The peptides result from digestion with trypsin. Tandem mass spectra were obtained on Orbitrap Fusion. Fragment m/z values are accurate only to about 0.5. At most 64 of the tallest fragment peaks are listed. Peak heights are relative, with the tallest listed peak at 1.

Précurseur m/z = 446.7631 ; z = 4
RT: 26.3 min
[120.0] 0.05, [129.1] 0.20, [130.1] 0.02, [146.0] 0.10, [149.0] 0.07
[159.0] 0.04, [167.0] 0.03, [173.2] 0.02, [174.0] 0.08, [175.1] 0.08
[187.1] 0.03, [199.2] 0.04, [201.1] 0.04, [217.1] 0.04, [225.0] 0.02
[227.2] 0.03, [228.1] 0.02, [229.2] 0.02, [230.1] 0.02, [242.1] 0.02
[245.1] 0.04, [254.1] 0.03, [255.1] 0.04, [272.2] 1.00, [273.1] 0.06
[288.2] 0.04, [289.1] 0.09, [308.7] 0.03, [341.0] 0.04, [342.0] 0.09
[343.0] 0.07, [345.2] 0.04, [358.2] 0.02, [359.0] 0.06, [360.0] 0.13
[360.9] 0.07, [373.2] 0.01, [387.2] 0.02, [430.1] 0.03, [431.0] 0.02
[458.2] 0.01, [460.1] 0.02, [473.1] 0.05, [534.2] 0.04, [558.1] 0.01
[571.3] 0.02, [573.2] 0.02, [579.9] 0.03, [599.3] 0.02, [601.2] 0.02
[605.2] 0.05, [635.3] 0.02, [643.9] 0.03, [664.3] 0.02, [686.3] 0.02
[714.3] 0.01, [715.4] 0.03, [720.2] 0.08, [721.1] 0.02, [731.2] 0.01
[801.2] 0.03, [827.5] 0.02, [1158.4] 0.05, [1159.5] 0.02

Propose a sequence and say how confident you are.
ILKPFIDLLDTKDPR
ID confidence: 0.99
Other candidates: none close

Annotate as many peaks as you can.
immonium F (120.0), a2 (199.2), b2 (227.2), y2-H2O (254.1), y2-NH3 (255.1), y2 (272.2), y5++ (308.7), y12++ (715.4), b7 (827.5)